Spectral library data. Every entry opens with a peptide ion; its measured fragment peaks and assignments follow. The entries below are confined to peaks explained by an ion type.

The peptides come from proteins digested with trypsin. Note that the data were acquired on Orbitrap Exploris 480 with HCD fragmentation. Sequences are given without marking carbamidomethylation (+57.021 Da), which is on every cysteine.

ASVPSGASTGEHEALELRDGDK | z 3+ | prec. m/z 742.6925
```text
129.102 [794] (y1-18)
147.112 [484] (y1)
157.097 [574] (int(PS-28))
159.076 [710] (b2)
185.092 [764] (int(PS))
240.134 [2451] (b3-18)
319.162 [805] (y3)
656.981 [5615] (y19^3)
657.314 [9551] (b8)
734.852 [1389] (y13^2)
828.893 [800] (y15^2)
829.392 [1167] (y15^2 iso1)
832.420 [413] (y7)
892.925 [1632] (y17^2)
893.425 [2223] (y17^2 iso1)
927.444 [445] (y18-18^2)
936.439 [2138] (y18^2)
936.941 [3508] (y18^2 iso1)
975.965 [624] (y19-18^2)
976.462 [981] (y19-17^2)
984.967 [5836] (y19^2)
985.468 [10000] (y19^2 iso1)
1016.538 [541] (y9)
```
P(correct): 99%

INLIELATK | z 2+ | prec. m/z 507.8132
```text
102.055 [1925] (imm. E)
129.102 [6363] (y1-18)
147.113 [4667] (y1)
200.139 [2558] (a2)
211.108 [2223] (b2-17)
228.134 [10000] (b2)
341.219 [5221] (b3)
561.324 [5802] (y5)
674.408 [5766] (y6)
787.494 [7053] (y7)
901.534 [6279] (y8)
```
P(correct): 99%

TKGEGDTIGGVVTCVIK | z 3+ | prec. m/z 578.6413
```text
129.102 [10000] (y1-18)
130.086 [1833] (y1-17)
147.113 [3616] (y1)
201.123 [1656] (int(VT))
214.119 [1047] (int(GGV))
260.197 [1394] (y2)
361.153 [1001] (int(VTC))
519.297 [1346] (y4)
588.262 [1053] (b6)
620.344 [5210] (y5)
671.299 [2383] (b7-18)
689.310 [4661] (b7)
719.412 [7144] (y6)
802.395 [1125] (b8)
875.503 [1691] (y8)
916.438 [2499] (b10)
932.525 [6416] (y9)
1015.506 [1041] (b11)
```
P(correct): 99%

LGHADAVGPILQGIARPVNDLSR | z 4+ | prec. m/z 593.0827
```text
101.071 [910] (imm. Q)
155.081 [802] (int(GP))
175.119 [1432] (y1)
183.149 [1769] (int(PI-28))
211.145 [648] (int(PI))
242.149 [624] (int(LQ))
375.235 [1194] (y3)
409.711 [1306] (b9^2)
514.286 [1188] (y9^2)
550.326 [643] (y15^3)
565.271 [1392] (b6)
570.827 [1284] (y10^2)
599.338 [9336] (y11^2)
654.855 [1931] (y12-17^2)
663.367 [10000] (y12^2)
719.909 [6704] (y13^2)
721.361 [5298] (b8)
776.452 [1508] (y14^2)
800.426 [886] (y7)
931.499 [2695] (b10)
```
P(correct): 99%

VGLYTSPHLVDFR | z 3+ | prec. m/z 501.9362
```text
110.071 [3102] (imm. H)
120.081 [9070] (imm. F)
129.102 [7230] (a2)
136.076 [8969] (imm. Y)
157.097 [2850] (b2)
175.119 [3530] (y1)
322.188 [10000] (y2)
442.243 [3881] (y7^2)
536.284 [4237] (y4)
617.816 [2788] (y10^2)
649.365 [2820] (y5)
883.478 [4490] (y7)
970.513 [2111] (y8)
```
P(correct): 99%